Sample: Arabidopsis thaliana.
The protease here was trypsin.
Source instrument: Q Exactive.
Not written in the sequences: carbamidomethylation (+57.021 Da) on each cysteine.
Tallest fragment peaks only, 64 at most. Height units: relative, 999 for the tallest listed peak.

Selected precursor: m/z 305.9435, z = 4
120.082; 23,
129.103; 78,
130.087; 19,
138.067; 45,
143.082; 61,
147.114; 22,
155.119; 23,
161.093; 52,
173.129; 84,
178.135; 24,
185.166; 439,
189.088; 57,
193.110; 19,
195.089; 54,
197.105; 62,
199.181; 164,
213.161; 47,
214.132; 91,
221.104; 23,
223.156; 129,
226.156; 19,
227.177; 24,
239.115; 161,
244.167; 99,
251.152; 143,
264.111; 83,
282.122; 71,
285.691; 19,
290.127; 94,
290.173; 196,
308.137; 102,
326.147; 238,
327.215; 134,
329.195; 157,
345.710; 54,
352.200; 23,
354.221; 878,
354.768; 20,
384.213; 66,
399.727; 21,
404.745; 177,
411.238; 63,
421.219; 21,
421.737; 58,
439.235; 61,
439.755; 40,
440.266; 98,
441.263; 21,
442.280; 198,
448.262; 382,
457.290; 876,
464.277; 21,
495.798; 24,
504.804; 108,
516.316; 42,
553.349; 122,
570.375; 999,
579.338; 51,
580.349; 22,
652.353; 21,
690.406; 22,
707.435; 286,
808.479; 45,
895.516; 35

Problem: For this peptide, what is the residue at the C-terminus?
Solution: Lysine, written K.

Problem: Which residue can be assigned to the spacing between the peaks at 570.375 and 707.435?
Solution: The interval measures 137.060 and matches histidine (H), residue mass 137.059.

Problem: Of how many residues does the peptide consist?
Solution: Residue count: 11.

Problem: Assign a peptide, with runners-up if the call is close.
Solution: VILSTHLGRPK 0.99

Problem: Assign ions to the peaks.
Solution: y1-H2O = 129.103; y1-NH3 = 130.087; y1 = 147.114; ST-CO internal = 161.093; a2 = 185.166; ST internal = 189.088; IL-CO internal = 199.181; b2 = 213.161; GR internal = 214.132; TH-H2O internal = 221.104; HL-CO internal = 223.156; y2-H2O = 226.156; IL internal = 227.177; TH internal = 239.115; y2 = 244.167; HL internal = 251.152; y5++ = 285.691; STH-H2O internal = 308.137; STH internal = 326.147; LGR internal = 327.215; y6-NH3++ = 345.710; THL internal = 352.200; y6++ = 354.221; y7++ = 404.745; LSTH internal = 439.235; y4-NH3 = 440.266; y8++ = 448.262; y4 = 457.290; HLGR internal = 464.277; y9-H2O++ = 495.798; y9++ = 504.804; y5-NH3 = 553.349; y5 = 570.375; y6-NH3 = 690.406; y6 = 707.435; y7 = 808.479; y8 = 895.516

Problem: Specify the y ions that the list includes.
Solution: y1, y2, y4, y5, y6, y7, y8 and y9.

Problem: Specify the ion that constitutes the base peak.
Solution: m/z 570.375 represents y5, namely the last 5 residues (LGRPK), charge 1+.

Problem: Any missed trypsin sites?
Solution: Missed sites: 0.

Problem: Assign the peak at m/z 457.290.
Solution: The ion y4 gives the peak at m/z 457.290; it corresponds to the last 4 residues (GRPK), charge 1+.